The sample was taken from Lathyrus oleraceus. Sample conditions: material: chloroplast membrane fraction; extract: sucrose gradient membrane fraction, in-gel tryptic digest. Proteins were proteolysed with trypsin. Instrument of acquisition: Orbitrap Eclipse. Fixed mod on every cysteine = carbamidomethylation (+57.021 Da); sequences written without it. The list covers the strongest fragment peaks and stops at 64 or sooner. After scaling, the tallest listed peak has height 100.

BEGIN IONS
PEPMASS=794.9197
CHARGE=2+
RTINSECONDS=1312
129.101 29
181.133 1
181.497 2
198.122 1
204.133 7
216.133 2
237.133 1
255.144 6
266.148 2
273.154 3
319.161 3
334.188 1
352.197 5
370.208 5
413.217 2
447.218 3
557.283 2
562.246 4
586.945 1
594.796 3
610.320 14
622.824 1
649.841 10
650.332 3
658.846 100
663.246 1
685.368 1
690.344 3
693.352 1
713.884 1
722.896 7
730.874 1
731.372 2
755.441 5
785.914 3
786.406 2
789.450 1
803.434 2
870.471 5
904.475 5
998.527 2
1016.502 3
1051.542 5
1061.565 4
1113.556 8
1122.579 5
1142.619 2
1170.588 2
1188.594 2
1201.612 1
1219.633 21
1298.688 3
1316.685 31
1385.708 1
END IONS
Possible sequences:
  GSKPPAFTLKDQDGK - 99%
Monoisotopic mass: 1587.8257 Da | Mass error: -0.5 ppm | Intensity explained: 86% | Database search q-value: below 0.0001 | Protein: Peroxiredoxin Q, chloroplastic (KIW84_040684, A0A9D5AKE0) | Location: 79-93 | Species: Pisum sativum
Ion assignments:
658.846: y12 2+
1316.685: y12
129.101: y1-H2O
1219.633: y11
610.320: y11 2+
649.841: y12-H2O 2+
722.896: y13 2+
204.133: y2
255.144: b3-H2O
352.197: b4-H2O
1051.542: y9
370.208: b4
1122.579: y10
904.475: y8
562.246: y5
1298.688: y12-H2O
447.218: y4
785.914: p-H2O 2+
690.344: y6
319.161: y3
273.154: b3
650.332: y12-NH3 2+
1142.619: b11
786.406: b8
216.133: int(SK)
803.434: y7
266.148: int(PPA)
413.217: int(PPAF)
1385.708: b13
1201.612: y11-H2O
685.368: b7
693.352: b13 2+
713.884: y13-H2O 2+
198.122: int(SK-H2O)